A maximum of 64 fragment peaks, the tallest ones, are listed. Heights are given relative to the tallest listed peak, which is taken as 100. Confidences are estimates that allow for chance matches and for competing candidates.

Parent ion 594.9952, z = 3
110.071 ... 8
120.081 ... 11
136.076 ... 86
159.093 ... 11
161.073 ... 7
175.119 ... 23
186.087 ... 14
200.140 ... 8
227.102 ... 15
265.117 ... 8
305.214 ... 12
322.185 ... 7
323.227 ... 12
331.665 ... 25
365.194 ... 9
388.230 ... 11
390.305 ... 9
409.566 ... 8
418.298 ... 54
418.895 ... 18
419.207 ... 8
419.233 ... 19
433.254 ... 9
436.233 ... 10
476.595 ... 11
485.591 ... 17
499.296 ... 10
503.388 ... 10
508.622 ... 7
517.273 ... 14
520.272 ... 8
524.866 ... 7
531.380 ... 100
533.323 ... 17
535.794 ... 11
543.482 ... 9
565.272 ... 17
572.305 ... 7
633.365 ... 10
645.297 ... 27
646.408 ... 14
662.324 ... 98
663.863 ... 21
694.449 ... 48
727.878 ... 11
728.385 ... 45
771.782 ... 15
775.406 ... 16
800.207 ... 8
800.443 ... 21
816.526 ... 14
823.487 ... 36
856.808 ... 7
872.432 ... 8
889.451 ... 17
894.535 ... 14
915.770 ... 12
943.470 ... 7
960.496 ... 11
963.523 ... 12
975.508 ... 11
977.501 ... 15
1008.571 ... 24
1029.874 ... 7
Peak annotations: 175.12 [y1] | 322.19 [y2] | 436.23 [y3] | 565.27 [y4] | 662.32 [y5] | 331.67 [y5 2+] | 775.41 [y6] | 889.45 [y7] | 960.50 [y8] | 418.30 [b1] | 531.38 [b2] | 694.45 [b3] | 823.49 [b4] | 894.54 [b5] | 1008.57 [b6] | 419.21 [y3-NH3] | 645.30 [y5-NH3] | 872.43 [y7-NH3] | 943.47 [y8-NH3] | 390.31 [a1] | 503.39 [a2] | 186.09 [int AN] | 227.10 [int PE] | 120.08 [Imm-F] | 136.08 [Imm-Y] | 305.21 [tag ion]
Interpretation: [TMTpro]-LLYEANLPENFR
Confidence: confident
Modifications: a TMTpro tag on the N-terminus | Molecular formula: C76[13C]7H128N18[15N]2O23 | Monoisotopic mass: 1781.9637 Da | Mass error: +0.1 ppm | Backbone bonds with an ion: 11 of 11 | Protein match: Stromal membrane-associated protein 1 (SMAP1, Q8IYB5) | Residues: 96-107 | Measured neutral mass: 1781.964 Da

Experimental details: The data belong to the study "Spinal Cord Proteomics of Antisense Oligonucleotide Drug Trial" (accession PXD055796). The sample originates from Homo sapiens. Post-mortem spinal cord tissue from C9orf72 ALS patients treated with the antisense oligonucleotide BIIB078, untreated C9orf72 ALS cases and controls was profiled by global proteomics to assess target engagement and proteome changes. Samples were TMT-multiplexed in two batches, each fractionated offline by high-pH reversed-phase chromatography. Sample details: run type: fraction series; material: spinal cord tissue; extract: high-pH reversed-phase peptide fraction; fraction: 87. For digestion, trypsin was used. Precursors were fragmented using HCD; instrument: Orbitrap Astral.